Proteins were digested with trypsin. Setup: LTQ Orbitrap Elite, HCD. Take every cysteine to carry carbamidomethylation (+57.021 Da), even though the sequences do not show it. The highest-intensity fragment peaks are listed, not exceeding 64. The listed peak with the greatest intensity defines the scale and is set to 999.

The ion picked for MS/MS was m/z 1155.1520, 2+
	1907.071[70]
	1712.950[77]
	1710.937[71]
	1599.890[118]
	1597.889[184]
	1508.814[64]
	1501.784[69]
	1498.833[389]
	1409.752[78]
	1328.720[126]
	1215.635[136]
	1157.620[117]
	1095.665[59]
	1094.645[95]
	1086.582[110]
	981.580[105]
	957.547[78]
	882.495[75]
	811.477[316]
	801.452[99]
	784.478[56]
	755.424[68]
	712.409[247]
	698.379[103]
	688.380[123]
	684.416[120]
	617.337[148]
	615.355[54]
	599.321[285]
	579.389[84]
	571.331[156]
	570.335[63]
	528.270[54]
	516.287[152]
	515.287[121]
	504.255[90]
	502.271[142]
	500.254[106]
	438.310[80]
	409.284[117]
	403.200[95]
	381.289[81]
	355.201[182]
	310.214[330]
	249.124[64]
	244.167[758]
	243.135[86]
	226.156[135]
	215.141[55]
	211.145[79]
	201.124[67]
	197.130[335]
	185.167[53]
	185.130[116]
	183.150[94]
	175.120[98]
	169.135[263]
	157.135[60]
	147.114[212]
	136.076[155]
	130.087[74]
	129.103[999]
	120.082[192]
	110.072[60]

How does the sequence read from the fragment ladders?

Precursor m/z 1155.1520 at 2+ works out to 2308.289 Da neutral mass.

In the y series, reading runs from the C-terminus and begins at water plus a proton (19.018):
y1 147.114: +128.096 = K
y2 244.167: +97.053 = P
y4 504.255: +260.088 = possibly E + M (order not shown)
y5 617.337: +113.082 = L/I
y6 688.380: +71.043 = A
y7 801.452: +113.072 = L/I
y? 957.547: +156.095 = possibly R, or G + V (order not shown)
y? 1086.582: +129.035 = E
y? 1215.635: +129.053 = E
y? 1328.720: +113.085 = L/I
y? 1498.833: +170.113 = possibly A + V, or G + L/I (order not shown)
y? 1597.889: +99.056 = V
Mass difference, last y ion to MH+: 711.41 = unidentified residues

The b ladder begins at 1.007 (a proton) and is read from the N-terminus:
b? 403.200: +402.193 = unidentified residues
b? 500.254: +97.054 = P
b? 599.321: +99.067 = V
b? 712.409: +113.088 = L/I
b? 811.477: +99.068 = V
b? 981.580: +170.103 = possibly A + V, or G + L/I (order not shown)
b? 1094.645: +113.065 = L/I
b? 1409.752: +315.107 = possibly E + W (order not shown)
b? 1508.814: +99.062 = V

Given the precursor mass, the b ion at 1409.752 and the y ion at 957.547 break bonds that are 56.99 apart: G

Together the steps give [gap 402.193]PVLV[gap 170.103]LEEGVLAL[gap 260.088]PK, with each open stretch written as its mass. Any L could be I.

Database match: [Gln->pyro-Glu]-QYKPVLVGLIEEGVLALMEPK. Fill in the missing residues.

Gap 402.193 -> [Gln->pyro-Glu]-QYK (402.190)
Gap 170.103 -> GL (170.106)
Gap 260.088 -> ME (260.083)
Calculated mass 2308.275 Da; observed 2308.289 Da.

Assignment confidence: 0.99
Peak assignments:
ion	m/z
y1-H2O	129.10
y2	244.17
y14	1498.83
internal PV	197.13
internal PVL	310.21
b7	811.48
b5	599.32
internal PV-CO	169.14
b6	712.41
y1	147.11
y15	1597.89
y3-H2O	355.20
Imm-Y	136.08
y5	617.34
y11	1215.64
y2-H2O	226.16
y12	1328.72
y6	688.38
internal PVLV	409.28
internal LA	185.13
y10	1086.58
b4	500.25
b9	981.58
y7	801.45
b3	403.20
b10	1094.65
y4	504.26
internal IE	243.14
internal PVLVGL	579.39
internal KPVL	438.31
y9	957.55
b13	1409.75
y1-NH3	130.09
y18	1907.07
b14	1508.81
internal LA-CO	157.14
internal IE-CO	215.14